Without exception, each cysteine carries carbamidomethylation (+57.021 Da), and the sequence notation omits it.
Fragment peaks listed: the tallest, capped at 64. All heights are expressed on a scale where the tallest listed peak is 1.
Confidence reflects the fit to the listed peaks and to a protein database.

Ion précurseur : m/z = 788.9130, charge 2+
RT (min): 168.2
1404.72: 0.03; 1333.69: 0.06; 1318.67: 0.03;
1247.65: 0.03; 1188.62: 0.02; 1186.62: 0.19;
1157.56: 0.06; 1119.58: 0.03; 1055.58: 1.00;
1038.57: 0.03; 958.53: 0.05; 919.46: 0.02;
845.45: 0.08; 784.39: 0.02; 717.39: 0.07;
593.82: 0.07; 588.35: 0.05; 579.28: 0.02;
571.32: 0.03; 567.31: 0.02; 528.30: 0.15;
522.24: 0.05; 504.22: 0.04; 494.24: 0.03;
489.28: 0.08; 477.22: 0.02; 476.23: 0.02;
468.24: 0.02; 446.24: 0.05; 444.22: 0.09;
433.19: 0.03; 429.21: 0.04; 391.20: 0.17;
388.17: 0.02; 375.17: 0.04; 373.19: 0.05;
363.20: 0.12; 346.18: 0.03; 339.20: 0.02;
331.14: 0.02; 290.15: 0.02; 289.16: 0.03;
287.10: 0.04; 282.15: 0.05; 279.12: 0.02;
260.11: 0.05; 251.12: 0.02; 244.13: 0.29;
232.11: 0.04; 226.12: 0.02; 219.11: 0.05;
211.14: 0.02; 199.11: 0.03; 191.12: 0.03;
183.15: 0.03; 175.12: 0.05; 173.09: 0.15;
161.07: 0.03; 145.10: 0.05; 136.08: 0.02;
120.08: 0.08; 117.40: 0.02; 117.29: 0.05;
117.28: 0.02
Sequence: TAAFMPLQEVSINR [0.99]
Mods: none
Calculated mass: 1575.8079 Da
Bonds covered: 11 of 13
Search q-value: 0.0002
Measured neutral mass: 1575.811 Da
Order not shown by the fragments: T1-A2, S11-I12
Peak assignments:
- 175.12: y1+
- 289.16: y2+
- 489.28: y4+
- 588.35: y5+
- 717.39: y6+
- 845.45: y7+
- 958.53: y8+
- 1055.58: y9+
- 528.30: y9++
- 1186.62: y10+
- 593.82: y10++
- 1333.69: y11+
- 1404.72: y12+
- 173.09: b2+
- 244.13: b3+
- 391.20: b4+
- 522.24: b5+
- 571.32: y5-NH3+
- 1038.57: y9-NH3+
- 226.12: b3-H2O+
- 373.19: b4-H2O+
- 504.22: b5-H2O+
- 1157.56: b11-H2O+
- 145.10: a2+
- 363.20: a4+
- 494.24: a5+
- 183.15: int. PL-CO
- 191.12: int. AF-CO
- 211.14: int. PL
- 219.11: int. AF
- 251.12: int. FM-CO
- 279.12: int. FM
- 290.15: int. AAF
- 339.20: int. PLQ
- 468.24: int. PLQE
- 567.31: int. PLQEV
- 120.08: Imm-F

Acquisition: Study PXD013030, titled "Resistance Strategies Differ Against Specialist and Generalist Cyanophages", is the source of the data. Sample conditions: organism: Synechococcus; treatment: cyanophage infection. Peptides were produced with trypsin as the protease. Mass spectrometer: Q Exactive. Fragmentation method: HCD.